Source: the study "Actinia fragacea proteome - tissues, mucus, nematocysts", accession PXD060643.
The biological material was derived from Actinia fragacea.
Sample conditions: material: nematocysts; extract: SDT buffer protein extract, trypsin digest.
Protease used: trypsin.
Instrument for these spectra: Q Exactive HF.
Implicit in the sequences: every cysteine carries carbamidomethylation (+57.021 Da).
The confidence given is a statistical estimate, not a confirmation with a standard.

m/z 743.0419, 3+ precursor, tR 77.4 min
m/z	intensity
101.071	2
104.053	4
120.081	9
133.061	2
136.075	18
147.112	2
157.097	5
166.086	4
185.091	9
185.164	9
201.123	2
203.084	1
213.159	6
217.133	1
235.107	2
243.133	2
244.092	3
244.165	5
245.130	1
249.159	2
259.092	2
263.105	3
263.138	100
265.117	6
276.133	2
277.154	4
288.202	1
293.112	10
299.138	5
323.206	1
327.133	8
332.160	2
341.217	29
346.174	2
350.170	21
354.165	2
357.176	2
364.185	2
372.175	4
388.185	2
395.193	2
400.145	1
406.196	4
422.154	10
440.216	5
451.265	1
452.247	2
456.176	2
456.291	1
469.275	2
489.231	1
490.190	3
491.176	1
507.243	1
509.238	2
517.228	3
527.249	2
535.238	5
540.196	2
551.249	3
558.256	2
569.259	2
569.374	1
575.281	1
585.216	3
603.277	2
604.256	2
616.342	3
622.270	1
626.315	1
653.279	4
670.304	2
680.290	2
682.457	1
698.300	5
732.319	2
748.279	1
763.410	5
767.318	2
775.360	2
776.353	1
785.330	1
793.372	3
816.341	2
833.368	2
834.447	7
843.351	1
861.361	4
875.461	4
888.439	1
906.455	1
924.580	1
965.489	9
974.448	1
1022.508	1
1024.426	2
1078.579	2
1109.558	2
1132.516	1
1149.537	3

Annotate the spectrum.
147.112: y1 +K; 244.165: y2 +P; 341.217: y3 +P; 469.275: y4 +Q; 616.342: y5 +F; 763.410: y6 +F; 834.447: y7 +A; 965.489: y8 +M; 1078.579: y9 +I; 213.159: b2 +IV; 793.372: b7; 906.455: b8 +I; 1149.537: b10 +DQ; 323.206: y3-H2O; 451.265: y4-H2O; 452.247: y4-NH3; 775.360: b7-H2O; 888.439: b8-H2O; 1132.516: b10-NH3; 185.164: a2; 357.176: internal-IDQ; 101.071: Q immonium; 104.053: M immonium; 120.081: F immonium; 136.075: Y immonium

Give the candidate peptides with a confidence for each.
IVYDSNTIDQIMAFFQPPK (0.99)

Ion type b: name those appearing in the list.
b2, b7, b8 and b10.